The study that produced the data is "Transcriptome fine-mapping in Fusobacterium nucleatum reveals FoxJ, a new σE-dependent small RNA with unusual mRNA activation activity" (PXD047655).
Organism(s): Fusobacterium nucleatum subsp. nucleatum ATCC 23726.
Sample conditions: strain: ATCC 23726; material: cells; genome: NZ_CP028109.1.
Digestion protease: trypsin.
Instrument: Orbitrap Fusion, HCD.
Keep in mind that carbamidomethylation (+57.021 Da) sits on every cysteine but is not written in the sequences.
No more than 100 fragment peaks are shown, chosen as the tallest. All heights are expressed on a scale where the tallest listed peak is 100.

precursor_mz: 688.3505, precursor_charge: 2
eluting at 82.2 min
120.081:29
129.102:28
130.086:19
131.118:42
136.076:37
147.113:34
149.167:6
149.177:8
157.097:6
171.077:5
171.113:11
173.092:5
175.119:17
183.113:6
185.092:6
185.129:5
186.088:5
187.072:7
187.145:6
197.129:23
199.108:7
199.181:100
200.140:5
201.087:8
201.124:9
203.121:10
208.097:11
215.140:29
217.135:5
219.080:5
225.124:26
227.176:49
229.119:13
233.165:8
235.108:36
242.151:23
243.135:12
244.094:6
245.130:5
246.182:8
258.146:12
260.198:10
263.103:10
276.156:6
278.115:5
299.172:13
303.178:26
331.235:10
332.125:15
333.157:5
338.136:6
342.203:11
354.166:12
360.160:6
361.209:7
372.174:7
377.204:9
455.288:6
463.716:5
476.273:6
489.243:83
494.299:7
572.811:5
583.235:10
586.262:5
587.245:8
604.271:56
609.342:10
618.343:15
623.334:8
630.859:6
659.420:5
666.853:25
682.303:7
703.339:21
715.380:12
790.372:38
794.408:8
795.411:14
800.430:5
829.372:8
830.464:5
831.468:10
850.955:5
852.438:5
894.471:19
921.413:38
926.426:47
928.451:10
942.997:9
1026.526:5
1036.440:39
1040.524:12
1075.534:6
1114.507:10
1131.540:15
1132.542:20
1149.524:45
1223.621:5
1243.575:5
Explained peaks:
175.12: y1 +R
303.18: y2 +Q
489.24: y4 +GE
604.27: y5 +N(+0.98)
703.34: y6 +V
790.37: y7 +S
921.41: y8 +M
1036.44: y9 +D
1149.52: y10 +L
227.18: b2 +LI
455.29: b4 +LD
586.26: y5-18
587.25: y5-17
199.18: a2
342.20: ILD internal
360.16: LDM internal
ID: LILDMSVN(+0.98)GEQR (prob. 99%)
Modifications: deamidation on N8; Precursor mass error: +3.7 ppm; Intensity explained: 36%; Cleavages seen: 9 of 11; From protein: GTPase Obg (obg, Q8RHS8); Position in protein: 103-114; Taxon: Fusobacterium nucleatum; Precursor neutral mass: 1374.686 Da; Order not shown by the fragments: G9-E10